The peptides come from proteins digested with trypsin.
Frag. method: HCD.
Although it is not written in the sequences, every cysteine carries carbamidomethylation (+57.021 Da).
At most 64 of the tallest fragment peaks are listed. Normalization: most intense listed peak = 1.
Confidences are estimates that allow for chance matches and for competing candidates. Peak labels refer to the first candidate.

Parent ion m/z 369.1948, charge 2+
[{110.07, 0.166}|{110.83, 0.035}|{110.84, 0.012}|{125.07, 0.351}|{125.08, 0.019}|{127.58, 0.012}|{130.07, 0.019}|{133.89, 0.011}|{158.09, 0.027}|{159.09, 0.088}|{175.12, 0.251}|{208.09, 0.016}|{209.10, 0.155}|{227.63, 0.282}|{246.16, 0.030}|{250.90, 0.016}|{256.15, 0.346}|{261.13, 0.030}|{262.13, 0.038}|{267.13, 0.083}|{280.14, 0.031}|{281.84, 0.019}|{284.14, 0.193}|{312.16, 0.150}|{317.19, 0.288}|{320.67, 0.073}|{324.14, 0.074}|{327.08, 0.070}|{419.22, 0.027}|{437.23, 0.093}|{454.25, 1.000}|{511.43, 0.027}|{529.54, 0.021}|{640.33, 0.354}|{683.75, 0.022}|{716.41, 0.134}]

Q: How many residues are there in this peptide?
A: The peptide has 6 residues.

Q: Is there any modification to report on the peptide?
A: No, none to report.

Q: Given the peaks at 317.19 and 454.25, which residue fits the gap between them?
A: The gap amounts to 137.06; the matching residue is histidine (H) at residue mass 137.06.

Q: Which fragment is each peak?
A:
110.07 imm. H
158.09 y1-NH3
159.09 imm. W
175.12 y1
209.10 int. HA
227.63 y4++
246.16 y2
256.15 a2
280.14 int. HAA
284.14 b2
312.16 y5-NH3++
317.19 y3
320.67 y5++
324.14 int. WH
437.23 y4-NH3
454.25 y4
640.33 y5

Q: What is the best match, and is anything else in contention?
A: {"PWHAAR": "99%"}

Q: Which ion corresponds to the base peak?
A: The ion at m/z 454.25 is y4, corresponding to the last 4 residues (HAAR), charge 1+.

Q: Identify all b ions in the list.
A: b2.

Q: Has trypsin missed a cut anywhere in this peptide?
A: Count: 0.